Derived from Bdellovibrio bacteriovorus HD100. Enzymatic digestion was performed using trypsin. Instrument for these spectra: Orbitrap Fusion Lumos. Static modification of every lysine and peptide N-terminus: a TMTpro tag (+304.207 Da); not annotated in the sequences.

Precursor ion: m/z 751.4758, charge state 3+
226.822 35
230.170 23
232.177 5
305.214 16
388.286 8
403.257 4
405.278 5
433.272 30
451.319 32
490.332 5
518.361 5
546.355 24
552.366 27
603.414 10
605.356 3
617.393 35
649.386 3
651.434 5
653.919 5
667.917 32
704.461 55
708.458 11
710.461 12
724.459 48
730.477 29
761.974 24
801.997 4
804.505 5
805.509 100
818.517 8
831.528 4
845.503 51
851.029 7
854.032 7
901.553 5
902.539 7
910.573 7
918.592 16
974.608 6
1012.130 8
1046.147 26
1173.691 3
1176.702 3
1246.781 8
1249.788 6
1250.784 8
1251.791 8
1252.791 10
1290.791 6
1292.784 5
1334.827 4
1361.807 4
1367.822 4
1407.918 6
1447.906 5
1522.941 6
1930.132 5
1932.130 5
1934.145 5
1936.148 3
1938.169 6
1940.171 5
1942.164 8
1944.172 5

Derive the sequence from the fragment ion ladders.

The neutral mass is 2251.406 Da for the 3+ precursor at m/z 751.4758.

From a start of water plus a proton (19.018), the y ions read from the C-terminal end:
y1 451.319: +432.301 = K(+304.21)
y2 552.366: +101.047 = T
y3 651.434: +99.068 = V
y4 708.458: +57.024 = G
y5 805.509: +97.051 = P
y6 918.592: +113.083 = L/I
y8 1407.918: +489.326 = a gap that may be G + K(+304.21) (this step gives no order)
y9 1522.941: +115.023 = D
MH+ exceeds the last y ion by 729.47, corresponding to residues left unassigned

b ions: N-terminus first, starting mass one proton (1.007):
b1 433.272: +432.265 = Q with the terminal +304.21
b2 546.355: +113.083 = L/I
b3 617.393: +71.038 = A
b4 730.477: +113.084 = L/I
b5 845.503: +115.026 = D
b7 1334.827: +489.324 = a gap that may be G + K(+304.21) (this step gives no order)
b8 1447.906: +113.079 = L/I

These steps get as far as QLALD[489.324]LPGVTK, leaving the gaps open. Leu and Ile weigh the same, so both are written L.

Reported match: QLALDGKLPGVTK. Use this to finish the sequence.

The gap of 489.324 is GK(tmtpro), calculated 489.324.
The peptide's calculated mass is 2251.409 Da.

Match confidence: high, 99%
Fragment ions: y1+ = 451.32 | y2+ = 552.37 | y3+ = 651.43 | y4+ = 708.46 | y5+ = 805.51 | y5++ = 403.26 | y6+ = 918.59 | y8+ = 1407.92 | y8++ = 704.46 | y9+ = 1522.94 | y9++ = 761.97 | y10++ = 818.52 | y11++ = 854.03 | y12++ = 910.57 | b1+ = 433.27 | b2+ = 546.36 | b3+ = 617.39 | b4+ = 730.48 | b5+ = 845.50 | b7+ = 1334.83 | b7++ = 667.92 | b8+ = 1447.91 | b8++ = 724.46 | b11++ = 851.03 | b12++ = 901.55 | a1+ = 405.28 | a2+ = 518.36 | int(GK) = 490.33 | int(GKL) = 603.41 | int(DGK) = 605.36 | whole tag = 305.21